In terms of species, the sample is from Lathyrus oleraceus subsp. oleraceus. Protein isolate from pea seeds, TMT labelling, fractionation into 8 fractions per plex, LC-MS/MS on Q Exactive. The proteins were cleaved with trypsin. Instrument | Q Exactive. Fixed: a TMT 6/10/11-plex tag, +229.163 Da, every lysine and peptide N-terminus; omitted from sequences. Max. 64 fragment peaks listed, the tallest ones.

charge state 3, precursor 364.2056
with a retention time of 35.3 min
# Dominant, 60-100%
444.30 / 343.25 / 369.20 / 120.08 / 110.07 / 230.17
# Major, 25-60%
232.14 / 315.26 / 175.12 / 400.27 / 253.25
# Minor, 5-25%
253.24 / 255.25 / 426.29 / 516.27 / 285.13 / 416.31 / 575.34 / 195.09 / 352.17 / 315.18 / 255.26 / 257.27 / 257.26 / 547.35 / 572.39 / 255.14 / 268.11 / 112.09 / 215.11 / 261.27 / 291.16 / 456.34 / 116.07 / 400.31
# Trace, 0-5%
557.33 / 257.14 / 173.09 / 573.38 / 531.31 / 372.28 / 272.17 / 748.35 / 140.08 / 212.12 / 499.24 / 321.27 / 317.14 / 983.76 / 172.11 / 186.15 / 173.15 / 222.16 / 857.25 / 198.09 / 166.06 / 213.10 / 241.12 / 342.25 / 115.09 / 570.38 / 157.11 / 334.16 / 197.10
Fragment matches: 175.12 is y1, 232.14 is y2, 369.20 is y3, 516.27 is y4, 748.35 is y6, 343.25 is b1, 444.30 is b2, 575.34 is b3, 157.11 is y1-H2O, 215.11 is y2-NH3, 352.17 is y3-NH3, 499.24 is y4-NH3, 426.29 is b2-H2O, 557.33 is b3-H2O, 315.26 is a1, 416.31 is a2, 547.35 is a3, 195.09 is HG internal, 257.14 is FH-CO internal, 285.13 is FH internal, 110.07 is Imm-H, 112.09 is Imm-R-NH3, 120.08 is Imm-F, 230.17 is whole tag
Proposed sequence: LTMFHGR
Estimated probability: 99%
Competing matches: none in contention
Modified residues: only the fixed ones; Molecular formula: C46[13C]4H80N13[15N]O11S; Monoisotopic mass: 1089.5956 Da; Share of listed intensity explained: 73%; Cleavages seen: 6 of 6; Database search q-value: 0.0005; Order not fixed by the main ion series: none